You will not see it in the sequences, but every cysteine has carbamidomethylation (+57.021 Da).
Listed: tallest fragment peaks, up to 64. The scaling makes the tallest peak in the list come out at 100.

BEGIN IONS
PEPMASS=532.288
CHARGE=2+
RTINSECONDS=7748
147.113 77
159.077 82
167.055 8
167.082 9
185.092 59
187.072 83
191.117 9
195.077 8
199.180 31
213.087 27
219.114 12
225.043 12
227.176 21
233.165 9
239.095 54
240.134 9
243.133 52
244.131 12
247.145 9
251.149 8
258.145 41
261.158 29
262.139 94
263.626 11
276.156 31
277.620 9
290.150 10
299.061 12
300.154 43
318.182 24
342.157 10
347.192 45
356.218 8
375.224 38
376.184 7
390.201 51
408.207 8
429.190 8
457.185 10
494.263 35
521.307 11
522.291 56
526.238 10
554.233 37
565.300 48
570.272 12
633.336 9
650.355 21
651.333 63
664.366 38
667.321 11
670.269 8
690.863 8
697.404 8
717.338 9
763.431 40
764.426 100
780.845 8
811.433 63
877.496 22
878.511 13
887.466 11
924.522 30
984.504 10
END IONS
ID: DAILEFLN(+0.98)K [98%]
PTMs: deamidation on N8 | Chemical formula: C49H78N10O16 | Theoretical neutral mass: 1062.5597 Da | Explained intensity: 42% | Backbone bonds with an ion: 7 of 8 | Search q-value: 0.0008 | Observed mass: 1062.561 Da
Peak labels: 147.113 -> y1, 159.077 -> a2, 187.072 -> b2, 244.131 -> y2-H2O, 262.139 -> y2, 300.154 -> b3, 356.218 -> internal ILE, 375.224 -> y3, 376.184 -> internal FLN(+0.98), 390.201 -> internal LEF, 522.291 -> y4, 651.333 -> y5, 764.426 -> y6, 877.496 -> y7

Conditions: Experimental condition: organism: Bdellovibrio bacteriovorus; material: cells; extract: whole cell extract; method: Q Exactive, HCD, 120 min gradient. Protease for the digest: trypsin. Precursors were fragmented using HCD.